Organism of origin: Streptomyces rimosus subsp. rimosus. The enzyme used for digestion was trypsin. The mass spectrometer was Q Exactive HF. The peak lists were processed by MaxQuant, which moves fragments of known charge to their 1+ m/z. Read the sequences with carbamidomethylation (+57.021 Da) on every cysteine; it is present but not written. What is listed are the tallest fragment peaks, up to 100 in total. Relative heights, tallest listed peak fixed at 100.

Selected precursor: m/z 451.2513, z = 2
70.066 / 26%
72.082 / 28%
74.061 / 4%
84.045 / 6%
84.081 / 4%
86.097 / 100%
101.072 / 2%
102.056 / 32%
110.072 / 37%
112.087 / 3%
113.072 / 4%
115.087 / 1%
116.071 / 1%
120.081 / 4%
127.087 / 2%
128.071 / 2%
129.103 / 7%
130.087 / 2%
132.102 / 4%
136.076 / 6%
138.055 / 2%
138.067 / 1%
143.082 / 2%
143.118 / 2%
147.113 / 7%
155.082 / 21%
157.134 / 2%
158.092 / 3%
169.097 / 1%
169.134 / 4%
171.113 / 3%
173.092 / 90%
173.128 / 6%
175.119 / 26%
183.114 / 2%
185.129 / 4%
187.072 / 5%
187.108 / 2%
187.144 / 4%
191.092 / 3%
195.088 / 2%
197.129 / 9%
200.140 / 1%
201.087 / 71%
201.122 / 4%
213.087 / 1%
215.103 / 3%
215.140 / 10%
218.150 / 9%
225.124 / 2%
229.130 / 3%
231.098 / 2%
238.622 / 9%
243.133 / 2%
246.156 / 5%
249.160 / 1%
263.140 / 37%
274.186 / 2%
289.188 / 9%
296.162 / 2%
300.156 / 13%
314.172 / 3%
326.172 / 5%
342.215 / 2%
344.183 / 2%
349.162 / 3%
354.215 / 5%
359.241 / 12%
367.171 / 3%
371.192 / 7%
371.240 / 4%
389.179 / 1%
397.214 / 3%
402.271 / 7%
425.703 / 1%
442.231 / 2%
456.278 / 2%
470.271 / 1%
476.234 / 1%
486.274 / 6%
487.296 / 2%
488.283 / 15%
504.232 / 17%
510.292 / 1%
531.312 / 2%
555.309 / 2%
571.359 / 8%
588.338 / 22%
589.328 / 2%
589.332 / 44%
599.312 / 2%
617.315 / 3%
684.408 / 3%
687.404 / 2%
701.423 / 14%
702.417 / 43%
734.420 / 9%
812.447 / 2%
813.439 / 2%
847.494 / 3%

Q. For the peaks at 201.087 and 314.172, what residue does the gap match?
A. The gap comes to 113.085. The residue that fits is leucine or isoleucine (L/I), residue mass 113.084.

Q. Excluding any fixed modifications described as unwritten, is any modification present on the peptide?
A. Modifications to report: none.

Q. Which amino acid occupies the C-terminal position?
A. K, lysine.

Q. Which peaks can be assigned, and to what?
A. [(147.113, "y1"), (218.150, "y2"), (289.188, "y3"), (402.271, "y4"), (531.312, "y5"), (588.338, "y6"), (701.423, "y7"), (201.087, "b2"), (314.172, "b3"), (371.192, "b4"), (129.103, "y1-18"), (130.087, "y1-17"), (200.140, "y2-18"), (201.122, "y2-17"), (812.447, "y8-18"), (813.439, "y8-17"), (296.162, "b3-18"), (173.092, "a2"), (300.156, "int ELG"), (84.045, "Imm-E-18"), (84.081, "Imm-K-17"), (86.097, "Imm-L/I"), (102.056, "Imm-E")]

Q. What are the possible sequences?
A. AELGELAAK (prob. 99%)

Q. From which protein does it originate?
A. Mycothiol-dependent maleylpyruvate isomerase metal-binding domain-containing protein (SRIMR7_37675, A0ABY3ZCN6), residues 204 to 212.

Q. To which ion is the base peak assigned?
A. The ion at m/z 86.097 is Imm-L/I, corresponding to the immonium ion of leucine or isoleucine.

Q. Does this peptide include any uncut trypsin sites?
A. Count: 0.